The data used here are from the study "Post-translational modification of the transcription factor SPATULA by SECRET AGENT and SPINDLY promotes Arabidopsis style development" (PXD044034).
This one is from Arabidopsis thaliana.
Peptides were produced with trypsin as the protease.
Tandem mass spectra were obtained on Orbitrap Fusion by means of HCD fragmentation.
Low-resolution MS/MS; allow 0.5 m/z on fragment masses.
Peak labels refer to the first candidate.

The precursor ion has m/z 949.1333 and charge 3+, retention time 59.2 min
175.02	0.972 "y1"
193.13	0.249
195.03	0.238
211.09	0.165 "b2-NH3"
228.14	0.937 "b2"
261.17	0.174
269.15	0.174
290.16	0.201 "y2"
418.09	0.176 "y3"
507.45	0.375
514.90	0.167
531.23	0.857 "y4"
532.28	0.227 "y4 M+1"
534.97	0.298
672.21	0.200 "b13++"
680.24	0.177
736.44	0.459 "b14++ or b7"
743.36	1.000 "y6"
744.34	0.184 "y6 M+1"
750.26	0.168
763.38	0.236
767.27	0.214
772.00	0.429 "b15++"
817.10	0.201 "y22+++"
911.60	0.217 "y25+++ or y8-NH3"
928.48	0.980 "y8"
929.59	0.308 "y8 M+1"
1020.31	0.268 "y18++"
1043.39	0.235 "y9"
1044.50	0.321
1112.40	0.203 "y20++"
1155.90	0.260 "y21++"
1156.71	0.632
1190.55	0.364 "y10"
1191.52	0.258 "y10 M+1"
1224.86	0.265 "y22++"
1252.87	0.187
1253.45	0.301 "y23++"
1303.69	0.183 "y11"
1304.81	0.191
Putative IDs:
  LNIGHSNANITGEQALFDGQPDLKDR with a sodium ion in place of a proton (+21.982 Da); the site is not settled	0.90